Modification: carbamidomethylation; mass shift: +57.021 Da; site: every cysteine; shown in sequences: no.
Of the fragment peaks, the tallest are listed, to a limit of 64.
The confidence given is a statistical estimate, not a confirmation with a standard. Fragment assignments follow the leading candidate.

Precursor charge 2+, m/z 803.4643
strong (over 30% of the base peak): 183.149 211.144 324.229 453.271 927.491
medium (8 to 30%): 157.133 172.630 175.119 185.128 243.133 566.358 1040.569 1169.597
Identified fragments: 175.119 y1, 927.491 y9, 1040.569 y10, 211.144 b2, 324.229 b3, 566.358 b5, 183.149 a2, 157.133 int LA-28, 185.128 int LA, 243.133 int LE, 453.271 int PLLE
Match: LPLLELPAELAAEAR [0.85]
Monoisotopic mass: 1604.9138 Da
Precursor error: +0.2 ppm
Matched intensity: 94%

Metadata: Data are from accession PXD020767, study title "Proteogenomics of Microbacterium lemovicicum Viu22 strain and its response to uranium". The sample is from Microbacterium sp. LEw-1055. Experimental condition: strain: Viu22. Protein cleavage by trypsin. Spectrometer: Q Exactive HF.